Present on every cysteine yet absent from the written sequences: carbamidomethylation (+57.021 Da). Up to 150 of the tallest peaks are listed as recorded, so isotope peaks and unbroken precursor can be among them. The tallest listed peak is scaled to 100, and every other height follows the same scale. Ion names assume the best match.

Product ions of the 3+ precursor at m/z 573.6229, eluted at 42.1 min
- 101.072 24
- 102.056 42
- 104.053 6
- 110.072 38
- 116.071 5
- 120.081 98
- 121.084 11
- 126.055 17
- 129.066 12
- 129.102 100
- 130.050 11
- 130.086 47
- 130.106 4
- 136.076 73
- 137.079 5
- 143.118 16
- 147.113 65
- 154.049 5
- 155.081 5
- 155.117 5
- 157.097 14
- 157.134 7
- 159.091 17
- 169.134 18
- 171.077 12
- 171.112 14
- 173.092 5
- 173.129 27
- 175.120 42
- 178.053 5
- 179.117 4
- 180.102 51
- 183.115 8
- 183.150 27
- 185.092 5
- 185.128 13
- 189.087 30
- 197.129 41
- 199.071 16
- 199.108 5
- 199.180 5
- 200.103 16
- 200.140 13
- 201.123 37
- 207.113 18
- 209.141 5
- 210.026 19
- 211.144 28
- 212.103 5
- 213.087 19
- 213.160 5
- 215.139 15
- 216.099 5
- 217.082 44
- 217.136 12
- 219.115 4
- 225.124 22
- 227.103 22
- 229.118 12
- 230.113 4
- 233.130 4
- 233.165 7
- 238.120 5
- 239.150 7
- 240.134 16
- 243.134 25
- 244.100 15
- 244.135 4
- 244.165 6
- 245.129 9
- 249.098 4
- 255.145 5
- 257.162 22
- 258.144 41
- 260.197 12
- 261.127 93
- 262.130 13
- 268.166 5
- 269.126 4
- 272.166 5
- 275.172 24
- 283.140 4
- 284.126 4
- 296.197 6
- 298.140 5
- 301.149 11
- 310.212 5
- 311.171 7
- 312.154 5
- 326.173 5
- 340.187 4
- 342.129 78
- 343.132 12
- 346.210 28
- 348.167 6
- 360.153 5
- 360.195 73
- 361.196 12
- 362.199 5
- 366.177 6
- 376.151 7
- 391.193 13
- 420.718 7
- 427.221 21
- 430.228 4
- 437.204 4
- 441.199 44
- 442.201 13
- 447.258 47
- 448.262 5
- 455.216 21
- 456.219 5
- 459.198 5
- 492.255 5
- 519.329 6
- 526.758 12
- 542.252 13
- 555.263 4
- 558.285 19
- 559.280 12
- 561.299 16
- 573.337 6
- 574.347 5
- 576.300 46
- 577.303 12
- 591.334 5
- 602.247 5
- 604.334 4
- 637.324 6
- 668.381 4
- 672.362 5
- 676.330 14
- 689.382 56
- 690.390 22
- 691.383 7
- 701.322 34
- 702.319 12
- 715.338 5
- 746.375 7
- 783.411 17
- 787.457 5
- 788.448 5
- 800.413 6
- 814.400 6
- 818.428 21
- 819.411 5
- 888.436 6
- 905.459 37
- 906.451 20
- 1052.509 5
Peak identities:
y1-H2O: 129.102
b2: 261.127
internal PED: 342.129
b3: 360.195
y1: 147.113
y6: 689.382
y4: 447.258
y1-NH3: 130.086
y5: 576.300
internal VPED: 441.199
immonium E: 102.056
y2-NH3: 258.144
b2-CH4SO: 197.129
y8: 905.459
b6: 701.322
y3: 346.210
immonium Q: 101.072
y2: 275.172
y6 M+1: 690.390
y2-H2O: 257.162
internal PEDI: 455.216
y7: 818.428
y5-H2O: 558.285
internal VPED M+1: 442.201
b2 M+1: 262.130
b6 M+1: 702.319
y5 M+1: 577.303
internal PED M+1: 343.132
y5-NH3: 559.280
b3 M+1: 361.196
internal TAQ: 301.149
b3-CH4SO: 296.197
b6-CH4SO: 637.324
y8-NH3: 888.436
b7: 814.400
immonium M: 104.053
y7-H2O: 800.413
internal VPE: 326.173
b3 M+2: 362.199
y4 M+1: 448.262
internal PEDI M+1: 456.219
y6-NH3: 672.362
y4-NH3: 430.228
internal TAQ-H2O: 283.140
y1-H2O M+1: 130.106
a2: 233.130
Ranking:
1. LM[+15.9949]VPEDISELETAQK, probability 0.99
Mods: oxidation on M2; Theoretical neutral mass: 1717.8444 Da; Precursor mass error: +1.4 ppm; Explained intensity: 47%; Cleavages seen: 11 of 14; Precursor neutral mass: 1717.847 Da; Residues the ladder does not order: L1-M2, P4-D6

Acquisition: Source species: Homo sapiens. Sample conditions: material: ejaculated spermatozoa. The digest was prepared with trypsin. The data were collected using HCD fragmentation.